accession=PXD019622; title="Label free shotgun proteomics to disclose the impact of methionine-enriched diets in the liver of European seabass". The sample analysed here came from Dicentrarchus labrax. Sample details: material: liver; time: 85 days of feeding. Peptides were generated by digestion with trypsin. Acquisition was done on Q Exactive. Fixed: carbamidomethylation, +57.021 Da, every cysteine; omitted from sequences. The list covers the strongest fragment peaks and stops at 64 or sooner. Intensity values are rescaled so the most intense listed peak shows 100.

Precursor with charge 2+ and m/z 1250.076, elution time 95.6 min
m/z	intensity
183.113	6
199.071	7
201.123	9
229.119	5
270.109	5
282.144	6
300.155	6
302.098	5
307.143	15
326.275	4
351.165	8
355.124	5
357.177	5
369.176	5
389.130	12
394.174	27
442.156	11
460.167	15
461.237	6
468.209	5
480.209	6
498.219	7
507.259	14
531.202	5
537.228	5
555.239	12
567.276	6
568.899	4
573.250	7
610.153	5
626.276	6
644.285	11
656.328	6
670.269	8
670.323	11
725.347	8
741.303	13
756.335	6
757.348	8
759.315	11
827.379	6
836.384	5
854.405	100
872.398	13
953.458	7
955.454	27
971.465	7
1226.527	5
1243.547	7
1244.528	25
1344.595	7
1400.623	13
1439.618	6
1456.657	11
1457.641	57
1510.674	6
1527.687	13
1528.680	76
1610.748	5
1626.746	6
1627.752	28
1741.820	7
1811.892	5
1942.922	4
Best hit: EVASEGDALVAGGVCQ[Deamidated]TPSYLSCK (secure, 98%)
Formula: C104H167N27O40S2; Calculated mass: 2498.1305 Da; Bond coverage: 17 of 23; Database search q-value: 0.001; Stretches of unproven order: E1-V2, S4-G6, G13-V14, C15-Q16, C23-K24
Peaks accounted for: 201.123 -> a2+; 229.119 -> b2+; 282.144 -> b3-H2O+; 300.155 -> b3+; 302.098 -> internal EGD; 307.143 -> y2+; 357.177 -> internal GDAL; 369.176 -> b4-H2O+; 389.130 -> internal SEGD; 394.174 -> y3+; 461.237 -> internal PSYL; 498.219 -> b5-H2O+; 507.259 -> y4+; 555.239 -> b6-H2O+; 573.250 -> b6+; 670.269 -> b7-H2O+; 670.323 -> y5+; 741.303 -> b8-H2O+; 756.335 -> y14-NH3++; 757.348 -> y6+; 759.315 -> b8+; 836.384 -> y7-H2O+; 854.405 -> y7+; 872.398 -> b9+; 953.458 -> b10-H2O+; 955.454 -> y8+; 971.465 -> b10+; 1226.527 -> y10-H2O+; 1244.528 -> y10+; 1400.623 -> y12+; 1439.618 -> y13-H2O+; 1457.641 -> y13+; 1510.674 -> y14-H2O+; 1528.680 -> y14+; 1627.752 -> y15+; 1811.892 -> y17+